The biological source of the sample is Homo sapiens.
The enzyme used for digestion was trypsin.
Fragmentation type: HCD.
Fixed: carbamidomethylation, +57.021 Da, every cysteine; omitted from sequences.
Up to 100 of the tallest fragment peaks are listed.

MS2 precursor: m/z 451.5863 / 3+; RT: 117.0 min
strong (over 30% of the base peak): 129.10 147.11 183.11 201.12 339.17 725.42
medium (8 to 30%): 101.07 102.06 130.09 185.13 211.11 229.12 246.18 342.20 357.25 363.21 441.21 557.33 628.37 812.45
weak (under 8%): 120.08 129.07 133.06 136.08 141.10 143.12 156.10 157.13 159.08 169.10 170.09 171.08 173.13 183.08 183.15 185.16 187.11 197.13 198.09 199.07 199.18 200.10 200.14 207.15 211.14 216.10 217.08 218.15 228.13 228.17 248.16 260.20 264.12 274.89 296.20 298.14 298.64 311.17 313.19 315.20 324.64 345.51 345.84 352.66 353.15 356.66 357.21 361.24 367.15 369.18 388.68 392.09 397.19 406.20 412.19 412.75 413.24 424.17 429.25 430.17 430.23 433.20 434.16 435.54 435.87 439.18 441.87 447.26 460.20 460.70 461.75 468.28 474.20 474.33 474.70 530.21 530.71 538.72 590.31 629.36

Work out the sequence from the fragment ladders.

Neutral precursor mass: 1351.737 Da, from m/z 451.5863 at charge 3+.

The y series is read from the C-terminus and starts from water plus a proton (19.018):
y1 147.11: +128.09 = K
y2 260.20: +113.09 = L/I
y3 357.25: +97.05 = P
y5 557.33: +200.08 = tentatively A + E, order unknown
y6 628.37: +71.04 = A
y7 725.42: +97.05 = P
y8 812.45: +87.03 = S
From the final y ion to the full peptide (MH+): 540.29 = an unassigned stretch

b ions, from the N-terminus, starting at a proton (1.007):
b2 229.12: +228.11 = tentatively D + L/I, or E + V, or M + P, order unknown
b3 342.20: +113.08 = L/I
b4 413.24: +71.04 = A

Between the cleavages of b 413.24 and y 812.45, by the precursor mass: 128.06 = Q

Putting the steps together: [228.11]LAQSPA[200.08]PLK. This is not a full sequence. L = Leu or Ile.

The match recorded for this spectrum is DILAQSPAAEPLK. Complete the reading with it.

DI accounts for the 228.11 gap (calc. 228.111).
AE accounts for the 200.08 gap (calc. 200.080).
Calculated mass 1351.735 Da; observed 1351.737 Da.

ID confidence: 99%
Annotation:
101.07 imm. Q
102.06 imm. E
129.10 y_1-H2O+
130.09 y_1-NH3+
141.10 internal PA-CO
147.11 y_1+
157.13 internal LA-CO
169.10 internal PA
183.15 internal PL-CO
185.13 internal LA
198.09 internal QS-H2O
200.10 internal AQ
201.12 a_2+
211.11 b_2-H2O+
211.14 internal PL
216.10 internal QS
229.12 b_2+
260.20 y_2+
298.14 internal AEP
313.19 internal LAQ
342.20 b_3+
357.25 y_3+
363.21 y_7++
369.18 internal PAAE
413.24 b_4+
461.75 y_9-H2O++
468.28 y_4-H2O+
557.33 y_5+
628.37 y_6+
725.42 y_7+
812.45 y_8+